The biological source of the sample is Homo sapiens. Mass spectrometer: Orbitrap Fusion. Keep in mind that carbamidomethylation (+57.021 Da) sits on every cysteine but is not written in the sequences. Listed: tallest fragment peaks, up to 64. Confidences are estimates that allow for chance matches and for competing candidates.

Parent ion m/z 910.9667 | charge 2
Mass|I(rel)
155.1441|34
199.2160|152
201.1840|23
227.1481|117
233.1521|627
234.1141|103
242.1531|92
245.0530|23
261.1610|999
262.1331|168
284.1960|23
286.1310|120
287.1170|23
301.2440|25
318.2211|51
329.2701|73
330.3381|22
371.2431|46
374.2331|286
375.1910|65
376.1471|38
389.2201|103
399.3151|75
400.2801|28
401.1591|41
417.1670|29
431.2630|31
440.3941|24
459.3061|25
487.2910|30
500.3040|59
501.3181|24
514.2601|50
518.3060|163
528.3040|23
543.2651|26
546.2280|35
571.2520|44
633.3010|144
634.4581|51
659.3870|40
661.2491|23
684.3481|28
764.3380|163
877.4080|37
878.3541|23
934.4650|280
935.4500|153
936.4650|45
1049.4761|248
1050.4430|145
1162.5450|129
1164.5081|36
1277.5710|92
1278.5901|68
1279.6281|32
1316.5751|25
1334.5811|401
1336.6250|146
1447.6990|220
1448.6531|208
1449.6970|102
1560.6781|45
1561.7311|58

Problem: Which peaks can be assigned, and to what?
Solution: y2 242.1531 | b2 261.1610 | int(ILG) 284.1960 | b3 374.2331 | y3 389.2201 | int(GDID) 401.1591 | y5 633.3010 | b6 659.3870 | y6 764.3380 | y7 877.4080 | y8 934.4650 | y9 1049.4761 | y10 1162.5450 | y11 1277.5710 | y11 M+1 1278.5901 | y12-H2O 1316.5751 | y12 1334.5811 | y13 1447.6990 | b14-H2O 1561.7311

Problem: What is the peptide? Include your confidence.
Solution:
1. FLILGDIDGLMDEFSK[+8.0142] (confidence 99%)